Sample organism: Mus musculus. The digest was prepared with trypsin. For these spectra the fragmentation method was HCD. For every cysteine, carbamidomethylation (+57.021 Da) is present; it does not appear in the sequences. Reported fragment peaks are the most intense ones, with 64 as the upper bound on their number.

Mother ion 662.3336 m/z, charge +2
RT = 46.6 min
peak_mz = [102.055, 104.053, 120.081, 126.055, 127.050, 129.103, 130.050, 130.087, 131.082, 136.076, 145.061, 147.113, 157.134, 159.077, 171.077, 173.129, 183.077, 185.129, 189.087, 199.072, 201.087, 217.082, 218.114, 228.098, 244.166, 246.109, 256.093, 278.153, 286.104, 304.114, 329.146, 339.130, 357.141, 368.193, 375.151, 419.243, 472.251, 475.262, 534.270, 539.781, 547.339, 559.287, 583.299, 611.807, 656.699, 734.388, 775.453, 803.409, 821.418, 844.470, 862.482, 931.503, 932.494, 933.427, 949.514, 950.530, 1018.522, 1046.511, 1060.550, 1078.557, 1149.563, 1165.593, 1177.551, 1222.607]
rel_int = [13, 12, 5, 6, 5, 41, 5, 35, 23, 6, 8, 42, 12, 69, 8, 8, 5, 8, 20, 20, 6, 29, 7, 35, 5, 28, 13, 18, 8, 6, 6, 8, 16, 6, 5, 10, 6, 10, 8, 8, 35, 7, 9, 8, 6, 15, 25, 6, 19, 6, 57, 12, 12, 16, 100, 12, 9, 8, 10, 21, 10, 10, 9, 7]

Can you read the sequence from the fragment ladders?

The precursor, m/z 662.3336 with charge state 2+, has neutral mass 1322.653 Da.

y-ion series, C-terminus onward, starting at 19.018 (water plus a proton):
y1 147.113: +128.095 = K
y2 278.153: +131.040 = M
y4 547.339: +269.186 = a gap that could be L/I + R
y6 775.453: +228.114 = a gap that could be D + L/I, or E + V
y7 862.482: +87.029 = S
y8 949.514: +87.032 = S
y9 1078.557: +129.043 = E
y10 1165.593: +87.036 = S
y11 1222.607: +57.014 = G
Subtracting the last y ion from MH+: 101.05 = T

From a start of one proton (1.007), the b ions read from the N-terminal end:
b2 159.077: +158.070 = a gap that could be A + S, or G + T
b3 246.109: +87.032 = S
b4 375.151: +129.042 = E
b? 933.427: +558.276 = a stretch that the mass alone does not identify
b? 1046.511: +113.084 = L/I
b? 1177.551: +131.040 = M
From the final b ion to the whole peptide (MH+ minus water): 128.10 = K

Joining the ladders at b 933.427 and y 547.339: 156.10 = R

Reading, N- to C-terminus: TGSESS[gap 228.114]RLMK (unresolved stretches are given as masses). L = Leu or Ile.

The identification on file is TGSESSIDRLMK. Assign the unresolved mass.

Gap 228.114 -> ID (228.111)
Whole peptide: calculated 1322.650 Da, measured 1322.653.

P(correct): 0.99
Marked peaks: 102.055 immonium E, 104.053 immonium M, 127.050 int. GS-H2O, 129.103 y1-H2O+, 130.087 y1-NH3+, 131.082 a2+, 145.061 int. GS, 147.113 y1+, 159.077 b2+, 189.087 int. SE-CO, 199.072 int. SE-H2O, 217.082 int. SE, 218.114 a3+, 228.098 b3-H2O+, 246.109 b3+, 278.153 y2+, 286.104 int. SES-H2O, 304.114 int. SES, 357.141 b4-H2O+, 375.151 b4+, 472.251 int. SIDR, 475.262 y8++, 539.781 y9++, 547.339 y4+, 583.299 y10++, 611.807 y11++, 775.453 y6+, 844.470 y7-H2O+, 862.482 y7+, 931.503 y8-H2O+, 932.494 y8-NH3+, 933.427 b9+, 949.514 y8+, 1018.522 a10+, 1046.511 b10+, 1060.550 y9-H2O+, 1078.557 y9+, 1149.563 a11+, 1165.593 y10+, 1177.551 b11+, 1222.607 y11+